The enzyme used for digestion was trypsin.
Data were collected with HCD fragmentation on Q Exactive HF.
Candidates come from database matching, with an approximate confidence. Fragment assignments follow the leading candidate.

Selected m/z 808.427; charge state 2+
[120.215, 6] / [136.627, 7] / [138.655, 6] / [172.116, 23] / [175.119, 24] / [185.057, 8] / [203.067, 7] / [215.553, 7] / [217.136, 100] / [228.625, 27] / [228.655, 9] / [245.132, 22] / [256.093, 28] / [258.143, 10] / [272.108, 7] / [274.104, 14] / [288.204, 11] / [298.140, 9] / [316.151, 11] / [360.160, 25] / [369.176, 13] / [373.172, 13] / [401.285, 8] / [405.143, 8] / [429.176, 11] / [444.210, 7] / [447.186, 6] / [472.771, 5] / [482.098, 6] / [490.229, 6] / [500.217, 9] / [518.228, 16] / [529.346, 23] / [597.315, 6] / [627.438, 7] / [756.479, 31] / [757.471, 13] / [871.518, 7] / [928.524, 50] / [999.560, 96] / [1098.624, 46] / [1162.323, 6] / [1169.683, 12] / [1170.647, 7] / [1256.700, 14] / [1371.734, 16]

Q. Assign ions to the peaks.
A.
y1 +R	175.119
y2 +L	288.204
y3 +L	401.285
y5 +GA	529.346
y7 +NI	756.479
y9 +GD	928.524
y10 +A	999.560
y11 +V	1098.624
y13 +SA	1256.700
y14 +D	1371.734
b2 +ML	245.132
b3 +D	360.160
b4 +S	447.186
b5 +A	518.228
b4-H2O	429.176
b5-H2O	500.217
a2	217.136
DS-H2O internal	185.057
DS internal	203.067
DSA-H2O internal	256.093
SAV internal	258.143
DSA internal	274.104
LDS-H2O internal	298.140
LDS internal	316.151
DSAV internal	373.172

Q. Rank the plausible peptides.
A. MLDSAVAGDNIGALLR - secure, 99%

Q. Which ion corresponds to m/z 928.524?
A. mz=928.524; ion=y9; description=the last 9 residues (GDNIGALLR), charge 1+

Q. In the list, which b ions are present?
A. b2, b3, b4 and b5.